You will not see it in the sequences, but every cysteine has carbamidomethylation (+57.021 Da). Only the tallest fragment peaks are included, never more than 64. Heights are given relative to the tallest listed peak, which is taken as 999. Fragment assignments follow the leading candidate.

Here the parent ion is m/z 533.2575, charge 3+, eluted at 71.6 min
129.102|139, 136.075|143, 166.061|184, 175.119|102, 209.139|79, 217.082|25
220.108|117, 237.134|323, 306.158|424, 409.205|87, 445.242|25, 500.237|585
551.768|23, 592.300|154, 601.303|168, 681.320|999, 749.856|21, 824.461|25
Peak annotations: y1 +R at 175.119, y6^2 at 409.205, y9^2 +GID at 551.768, y10^2 +V at 601.303, y11^2 +C at 681.320, y12^2 +H at 749.856, y12^3 at 500.237, b2 +VH at 237.134, y10-H2O^2 at 592.300, a2 at 209.139
Suggested sequence: VHCVGIDREGNWR 0.99
Bonds covered: 6 of 12
Protein: D-alanine--D-alanine ligase A (ddlA, Q88EV6)
Protein's organism: Pseudomonas putida
Residues whose order the peaks leave open: G5-D7, R8-W12

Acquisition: The sample was sourced from Pseudomonas putida KT2440. Sample conditions: strain: PaW85 (KT2440 isogenic); material: whole cells; genotype: truA deletion; medium: M9 glucose + casamino acids; time: mid-log phase. Proteolysis: trypsin. The instrument used was LTQ Orbitrap XL.